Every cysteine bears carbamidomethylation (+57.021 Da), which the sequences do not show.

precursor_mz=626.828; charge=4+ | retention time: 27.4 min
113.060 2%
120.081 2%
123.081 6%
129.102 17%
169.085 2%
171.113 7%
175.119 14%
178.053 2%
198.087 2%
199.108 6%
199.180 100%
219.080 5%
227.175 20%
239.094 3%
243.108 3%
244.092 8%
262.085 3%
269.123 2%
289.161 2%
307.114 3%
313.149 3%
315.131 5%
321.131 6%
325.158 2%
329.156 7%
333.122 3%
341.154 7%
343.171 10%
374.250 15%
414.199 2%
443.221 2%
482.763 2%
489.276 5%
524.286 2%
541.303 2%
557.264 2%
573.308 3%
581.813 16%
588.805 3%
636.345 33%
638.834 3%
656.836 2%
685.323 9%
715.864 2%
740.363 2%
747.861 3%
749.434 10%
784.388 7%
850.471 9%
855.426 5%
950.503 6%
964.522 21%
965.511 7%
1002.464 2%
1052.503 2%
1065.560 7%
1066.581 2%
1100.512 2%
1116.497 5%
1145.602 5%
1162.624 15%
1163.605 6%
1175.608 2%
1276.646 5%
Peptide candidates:
#1 LIGDAAKNQVAM(ox)NPTNTIFDAKR: 99%
Formula: C107H178N32O35S; Theoretical neutral mass: 2503.2853 Da; Explained intensity: 70%; Source protein: Heat shock-related 70 kDa protein 2 (HSPA2, P54652); Species: Homo sapiens; Order not fixed by the main ion series: G3-A6, K7-V10, A11-M12, A21-K22
Peak assignments: Imm-F at 120.081, int. IG at 171.113, y1 at 175.119, int. PT at 199.108, a2 at 199.180, int. AM(ox) at 219.080, b2 at 227.175, int. NQ at 243.108, int. GDA at 244.092, int. M(ox)N at 262.085, int. NPT at 313.149, int. GDAA at 315.131, int. AM(ox)N at 333.122, y3 at 374.250, int. PTNT at 414.199, y8^2+ at 482.763, y4 at 489.276, y9-18^2+ at 524.286, b6 at 541.303, y10-17^2+ at 573.308, y10^2+ at 581.813, y5 at 636.345, y11^2+ at 638.834, y13^2+ at 747.861, y6 at 749.434, y7 at 850.471, y8 at 964.522, y9 at 1065.560, y10-17 at 1145.602, y10 at 1162.624, y11 at 1276.646

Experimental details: The material is from Homo sapiens. Sample details: material: ejaculated spermatozoa. The digestion used trypsin. Fragmentation: HCD.